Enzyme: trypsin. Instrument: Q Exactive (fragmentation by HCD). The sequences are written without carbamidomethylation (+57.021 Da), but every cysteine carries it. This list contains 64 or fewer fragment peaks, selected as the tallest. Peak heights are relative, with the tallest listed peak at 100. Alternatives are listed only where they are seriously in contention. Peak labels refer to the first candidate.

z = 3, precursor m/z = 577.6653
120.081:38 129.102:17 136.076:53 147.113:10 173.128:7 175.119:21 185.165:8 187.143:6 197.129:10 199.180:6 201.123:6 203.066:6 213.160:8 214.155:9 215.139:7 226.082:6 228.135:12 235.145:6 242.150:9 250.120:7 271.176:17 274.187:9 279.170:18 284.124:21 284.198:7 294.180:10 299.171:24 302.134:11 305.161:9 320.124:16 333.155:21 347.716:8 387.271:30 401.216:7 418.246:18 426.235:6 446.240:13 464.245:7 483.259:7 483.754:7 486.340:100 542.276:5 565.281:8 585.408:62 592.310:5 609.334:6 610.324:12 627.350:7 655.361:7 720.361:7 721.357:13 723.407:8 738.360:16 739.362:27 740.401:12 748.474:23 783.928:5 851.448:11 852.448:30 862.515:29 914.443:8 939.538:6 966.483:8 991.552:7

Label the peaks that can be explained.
{"y1 +R": 175.119, "y2 +V": 274.187, "y3 +L": 387.271, "y4 +V": 486.340, "y5 +V": 585.408, "y6 +Y": 748.474, "y7 +N": 862.515, "y8 +E": 991.552, "b2 +QL": 242.150, "b5 +KEQ": 627.350, "b5-H2O": 609.334, "b5-NH3": 610.324, "b6-NH3": 723.407, "b7-NH3": 852.448, "b7-H2O 2+": 426.235, "b8-NH3": 966.483, "b8-H2O 2+": 483.259, "b9-NH3 2+": 565.281, "a2": 214.155, "int(VL-CO)": 185.165, "int(VL)": 213.160, "immonium Y": 136.076}

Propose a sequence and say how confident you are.
QLKEQLENYVVLVR
Confidence: confident

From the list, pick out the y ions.
y1, y2, y3, y4, y5, y6, y7 and y8.